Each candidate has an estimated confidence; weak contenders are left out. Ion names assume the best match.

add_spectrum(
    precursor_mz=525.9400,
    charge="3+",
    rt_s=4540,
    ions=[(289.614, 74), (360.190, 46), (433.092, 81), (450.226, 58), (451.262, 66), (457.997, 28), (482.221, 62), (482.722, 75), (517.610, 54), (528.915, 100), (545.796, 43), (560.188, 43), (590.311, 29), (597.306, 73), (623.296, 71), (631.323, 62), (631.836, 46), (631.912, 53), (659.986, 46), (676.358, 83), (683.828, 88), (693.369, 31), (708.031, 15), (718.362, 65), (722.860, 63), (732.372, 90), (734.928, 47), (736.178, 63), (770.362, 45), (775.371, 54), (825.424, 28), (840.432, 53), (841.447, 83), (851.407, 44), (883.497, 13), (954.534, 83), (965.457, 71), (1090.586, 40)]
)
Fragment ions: {"451.262": "y3", "545.796": "y9 2+", "623.296": "b5", "693.369": "y6", "718.362": "b6-H2O", "722.860": "y12-H2O 2+", "840.432": "y7", "1090.586": "y9"}
Peptide: LDAWHIFNAGYLR, 90%
Modified residues: none
Theoretical neutral mass: 1574.7994 Da
Precursor mass error: -0.8 ppm
Matched intensity: 20%
Backbone bonds with an ion: 5 of 12
Source protein: Sulfotransferase family protein (SAMN05444388_102592, A0A1M5JLA6)
Organism: Flavobacterium johnsoniae
Order not shown by the fragments: L1-W4, N8-G10, Y11-R13

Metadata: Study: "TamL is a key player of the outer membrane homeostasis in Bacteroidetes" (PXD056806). Sample origin: Flavobacterium johnsoniae. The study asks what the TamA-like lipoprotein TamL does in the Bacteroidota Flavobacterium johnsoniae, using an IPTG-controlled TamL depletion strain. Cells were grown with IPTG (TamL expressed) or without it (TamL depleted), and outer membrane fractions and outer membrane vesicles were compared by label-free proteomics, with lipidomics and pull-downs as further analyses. Sample conditions: medium: CYE medium. Cleaved with trypsin. Instrument for these spectra: timsTOF Pro.